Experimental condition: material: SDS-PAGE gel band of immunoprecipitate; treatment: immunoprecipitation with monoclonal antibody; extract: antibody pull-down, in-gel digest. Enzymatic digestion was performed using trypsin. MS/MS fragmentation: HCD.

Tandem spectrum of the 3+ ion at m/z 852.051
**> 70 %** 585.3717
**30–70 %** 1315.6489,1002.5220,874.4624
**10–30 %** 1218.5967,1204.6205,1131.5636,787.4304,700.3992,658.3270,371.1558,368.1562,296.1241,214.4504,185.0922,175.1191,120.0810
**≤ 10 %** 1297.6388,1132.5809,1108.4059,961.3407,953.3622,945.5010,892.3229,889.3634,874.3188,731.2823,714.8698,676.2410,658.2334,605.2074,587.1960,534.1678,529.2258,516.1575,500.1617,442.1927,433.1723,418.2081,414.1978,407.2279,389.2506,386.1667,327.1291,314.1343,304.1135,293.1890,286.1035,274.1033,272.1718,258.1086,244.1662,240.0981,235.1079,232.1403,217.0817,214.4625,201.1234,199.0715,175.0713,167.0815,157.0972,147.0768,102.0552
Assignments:
y1: 175.1191
y3: 389.2506
y5: 585.3717
y5++: 293.1890
y6: 700.3992
y7: 787.4304
y8: 874.4624
y9: 945.5010
y10: 1002.5220
y11: 1131.5636
y12: 1218.5967
y13: 1315.6489
y13++: 658.3270
y14++: 714.8698
b2: 175.0713
b3: 304.1135
b5: 534.1678
b6: 605.2074
b7: 676.2410
b9: 892.3229
y13-H2O: 1297.6388
b3-H2O: 286.1035
b5-H2O: 516.1575
b6-H2O: 587.1960
b7-H2O: 658.2334
b10-H2O: 961.3407
b11-H2O: 1108.4059
a2: 147.0768
internal-PS-CO: 157.0972
internal-PS-H2O: 167.0815
internal-PS: 185.0922
internal-SE-H2O: 199.0715
internal-VT: 201.1234
internal-SE: 217.0817
internal-SF: 235.1079
internal-DAA: 258.1086
internal-SEG: 274.1033
internal-PSE-H2O: 296.1241
internal-PSE: 314.1343
internal-PSEG: 371.1558
internal-PSEGA: 442.1927
internal-PSEGAS: 529.2258
Imm-E: 102.0552
Imm-F: 120.0810
ID: SSEDDAASESFLPSEGASSDPVTLR (99%)
Modifications: none | Intensity explained: 80% | Cleavages seen: 18 of 24 | Taxon: Homo sapiens